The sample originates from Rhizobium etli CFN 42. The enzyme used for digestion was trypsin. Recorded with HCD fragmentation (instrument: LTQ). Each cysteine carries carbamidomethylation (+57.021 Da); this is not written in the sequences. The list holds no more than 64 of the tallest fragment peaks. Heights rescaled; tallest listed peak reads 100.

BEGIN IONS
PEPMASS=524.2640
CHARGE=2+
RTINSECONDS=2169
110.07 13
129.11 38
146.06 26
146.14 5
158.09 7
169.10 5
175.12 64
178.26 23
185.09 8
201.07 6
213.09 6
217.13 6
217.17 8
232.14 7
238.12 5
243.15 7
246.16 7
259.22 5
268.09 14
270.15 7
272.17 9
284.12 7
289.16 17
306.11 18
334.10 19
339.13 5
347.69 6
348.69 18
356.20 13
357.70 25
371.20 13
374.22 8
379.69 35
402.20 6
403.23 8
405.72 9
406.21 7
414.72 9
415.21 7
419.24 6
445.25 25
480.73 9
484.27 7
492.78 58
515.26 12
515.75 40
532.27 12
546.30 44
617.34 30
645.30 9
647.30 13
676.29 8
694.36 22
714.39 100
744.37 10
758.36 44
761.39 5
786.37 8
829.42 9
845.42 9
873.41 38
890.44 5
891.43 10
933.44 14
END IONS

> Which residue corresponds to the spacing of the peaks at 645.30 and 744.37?
The residue mass of valine (V) is 99.07, which matches the gap of 99.07.

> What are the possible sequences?
PFRDEVER - confident, 99%

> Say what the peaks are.
y1-NH3	158.09
y1	175.12
a2	217.13
y6²⁺	402.20
y3	403.23
p-H2O²⁺	515.26
p-NH3²⁺	515.75
y4	532.27
b5	645.30
y5	647.30
b6	744.37
y6-NH3	786.37
a7	845.42
b7	873.41
y7-NH3	933.44